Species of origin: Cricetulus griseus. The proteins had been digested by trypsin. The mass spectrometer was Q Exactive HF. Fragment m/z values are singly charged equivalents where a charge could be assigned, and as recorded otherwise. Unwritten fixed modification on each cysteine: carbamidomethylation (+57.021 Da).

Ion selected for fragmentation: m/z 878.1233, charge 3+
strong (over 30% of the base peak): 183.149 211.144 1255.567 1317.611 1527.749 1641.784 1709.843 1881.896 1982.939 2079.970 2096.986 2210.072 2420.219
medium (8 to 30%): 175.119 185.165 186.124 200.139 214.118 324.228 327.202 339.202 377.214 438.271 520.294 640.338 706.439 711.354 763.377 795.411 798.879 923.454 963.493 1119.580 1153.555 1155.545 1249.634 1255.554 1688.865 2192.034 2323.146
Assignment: LVPLLNTGDIIIDGGNSEYRDTTR - very likely, 90%
Modified residues: none | Theoretical neutral mass: 2631.3504 Da | Mass error: -0.9 ppm | Explained intensity: 63% | Cleavages seen: 11 of 23 | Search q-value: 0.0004 | Neutral mass: 2631.348 Da
Identified fragments: 175.119 [y1]; 183.149 [internal-PL-CO]; 185.165 [a2]; 211.144 [internal-PL]; 324.228 [internal-PLL]; 377.214 [y3]; 438.271 [internal-PLLN]; 798.879 [y14^2]; 1119.580 [b21-H2O^2]; 1255.567 [y11]; 1709.843 [y15]; 1881.896 [y17]; 1982.939 [y18]; 2079.970 [y19-NH3]; 2096.986 [y19]; 2210.072 [y20]; 2323.146 [y21]; 2420.219 [y22]